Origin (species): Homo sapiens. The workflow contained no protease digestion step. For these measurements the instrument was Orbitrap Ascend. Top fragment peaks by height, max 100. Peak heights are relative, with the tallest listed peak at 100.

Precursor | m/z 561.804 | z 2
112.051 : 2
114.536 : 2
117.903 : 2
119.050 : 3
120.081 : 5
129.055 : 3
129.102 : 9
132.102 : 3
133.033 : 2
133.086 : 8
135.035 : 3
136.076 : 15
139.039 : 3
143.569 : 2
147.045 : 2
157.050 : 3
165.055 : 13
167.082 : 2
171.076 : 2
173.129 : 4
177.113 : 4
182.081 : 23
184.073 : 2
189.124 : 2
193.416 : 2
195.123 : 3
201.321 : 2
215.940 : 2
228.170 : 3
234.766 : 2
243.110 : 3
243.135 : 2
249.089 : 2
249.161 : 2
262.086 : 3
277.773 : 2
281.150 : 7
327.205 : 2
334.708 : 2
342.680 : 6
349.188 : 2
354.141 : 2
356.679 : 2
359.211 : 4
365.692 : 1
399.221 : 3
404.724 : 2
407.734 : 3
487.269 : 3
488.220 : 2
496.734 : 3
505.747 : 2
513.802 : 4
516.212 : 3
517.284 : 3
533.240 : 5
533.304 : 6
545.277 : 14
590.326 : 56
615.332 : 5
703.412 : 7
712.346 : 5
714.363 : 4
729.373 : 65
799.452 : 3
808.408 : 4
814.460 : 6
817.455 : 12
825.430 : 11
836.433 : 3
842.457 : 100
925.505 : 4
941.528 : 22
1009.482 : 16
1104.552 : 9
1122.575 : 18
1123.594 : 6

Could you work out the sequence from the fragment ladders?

The uncharged mass of the precursor at m/z 561.804 (2+) is 1121.593 Da.

b series, read from the N-terminus, beginning at a proton (1.007):
b2 228.170: +227.163 = maybe K + V; order not shown
b3 359.211: +131.041 = M
b4 487.269: +128.058 = Q
b5 615.332: +128.063 = Q
b6 729.373: +114.041 = N
b7 842.457: +113.084 = L/I
b8 941.528: +99.071 = V
End of the b ladder to MH+ - H2O: 163.06 = Y

That gives <227.163>MQQNLVY; these steps do not settle the rest. Read L as L or I.

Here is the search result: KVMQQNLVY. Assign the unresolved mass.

- KV: calculated 227.163, observed 227.163
The peptide's calculated mass is 1121.590 Da.

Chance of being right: 99%
Peak assignments:
182.081 y1
281.150 y2
228.170 b2
359.211 b3
487.269 b4
615.332 b5
729.373 b6
842.457 b7
941.528 b8
712.346 b6-NH3
356.679 b6-NH3++
825.430 b7-NH3
814.460 a7
243.110 QN internal
327.205 NLV internal
136.076 immonium Y